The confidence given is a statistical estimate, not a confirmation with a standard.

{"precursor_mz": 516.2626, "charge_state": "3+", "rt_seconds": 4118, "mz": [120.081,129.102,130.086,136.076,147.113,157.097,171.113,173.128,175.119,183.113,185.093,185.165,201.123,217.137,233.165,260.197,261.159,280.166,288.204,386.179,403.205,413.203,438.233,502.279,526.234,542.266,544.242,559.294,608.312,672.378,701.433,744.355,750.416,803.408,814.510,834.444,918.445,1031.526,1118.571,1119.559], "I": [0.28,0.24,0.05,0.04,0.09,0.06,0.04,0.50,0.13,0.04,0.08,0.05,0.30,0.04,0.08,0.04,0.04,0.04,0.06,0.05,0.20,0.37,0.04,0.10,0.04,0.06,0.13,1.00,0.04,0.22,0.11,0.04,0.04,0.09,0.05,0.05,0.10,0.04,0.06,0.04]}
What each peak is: 175.119 y1 +R, 403.205 y3 +NN, 502.279 y4 +V, 559.294 y5 +G, 672.378 y6 +L, 803.408 y7 +M, 918.445 y8 +D, 1031.526 y9 +L, 1118.571 y10 +S, 608.312 y11^2 +P, 201.123 b2 +SI, 744.355 b7, 386.179 y3-NH3, 542.266 y5-NH3, 183.113 b2-H2O, 173.128 a2, 129.102 internal GV-CO, 157.097 internal GV, 171.113 internal LG, 185.093 internal PS, 413.203 internal PSLD, 544.242 internal PSLDM
Proposed peptide: SIMPSLDMLGVNNR [0.85]; alternatively SIMPSIDMLGVNNR [0.15]
I/L variants: identical fragment masses.
PTMs: none; Formula: C64H111N19O21S2; Calculated monoisotopic mass: 1545.7643 Da; Precursor error: +1.1 ppm; Explained intensity: 77%; Observed mass: 1545.766 Da

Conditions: This one is from Maribacter sp. MAR_2009_72. Sample conditions: strain: MAR_2009_72 (DSM 29384); material: cells; medium: HaHa_100V with 0.3 g/L casamino acids; treatment: galactose; dose: 2 g/L; time: harvest at OD600 0.25. Proteins were cut into peptides with trypsin. How were the spectra acquired? On Q Exactive HF, using HCD.